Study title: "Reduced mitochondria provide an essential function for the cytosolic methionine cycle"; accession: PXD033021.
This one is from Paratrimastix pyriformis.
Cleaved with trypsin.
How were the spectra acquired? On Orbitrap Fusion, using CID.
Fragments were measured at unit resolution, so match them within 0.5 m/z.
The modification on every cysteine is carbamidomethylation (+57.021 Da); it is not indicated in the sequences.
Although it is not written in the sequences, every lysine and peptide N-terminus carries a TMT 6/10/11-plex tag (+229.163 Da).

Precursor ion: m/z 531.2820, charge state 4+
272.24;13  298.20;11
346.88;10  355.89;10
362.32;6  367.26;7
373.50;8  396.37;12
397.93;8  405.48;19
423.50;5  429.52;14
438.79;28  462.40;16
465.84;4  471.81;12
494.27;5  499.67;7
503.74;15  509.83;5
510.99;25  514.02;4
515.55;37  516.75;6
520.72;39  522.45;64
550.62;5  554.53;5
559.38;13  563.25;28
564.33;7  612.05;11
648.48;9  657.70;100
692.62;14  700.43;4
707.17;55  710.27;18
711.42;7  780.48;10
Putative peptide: HIDQAVHSPVVM(ox)TW(kyn)PR (90%)
Molecular formula: C91[13C]4H149N26[15N]O26S | Calculated monoisotopic mass: 2121.0992 Da | Mass error: -0.2 ppm | Share of listed intensity explained: 59% | Cleavages seen: 9 of 15 | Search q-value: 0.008 | Protein: RING-type domain-containing protein (PAPYR_6404, A0ABQ8UFE7) | Residues: 594-609 | Neutral mass: 2121.099 Da
Identified fragments:
272.24;13(y2)  298.20;11(b3++)
346.88;10(unassigned)  355.89;10(y5++)
362.32;6(b4++)  367.26;7(b1)
373.50;8(b8+++)  396.37;12(unassigned)
397.93;8(b5++)  405.48;19(unassigned)
423.50;5(unassigned)  429.52;14(unassigned)
438.79;28(unassigned)  462.40;16(y3 or b2-H2O)
465.84;4(unassigned)  471.81;12(b11+++)
494.27;5(y8-H2O++)  499.67;7(unassigned)
503.74;15(y8++)  509.83;5(unassigned)
510.99;25(unassigned)  514.02;4(unassigned)
515.55;37(unassigned)  516.75;6(unassigned)
520.72;39(b12+++)  522.45;64(unassigned)
550.62;5(unassigned)  554.53;5(unassigned)
559.38;13(b8++)  563.25;28(y4)
564.33;7(y4 iso1)  612.05;11(unassigned)
648.48;9(b10-H2O++)  657.70;100(b10++)
692.62;14(unassigned)  700.43;4(y12++)
707.17;55(b11++)  710.27;18(y5)
711.42;7(y5 iso1)  780.48;10(b12++)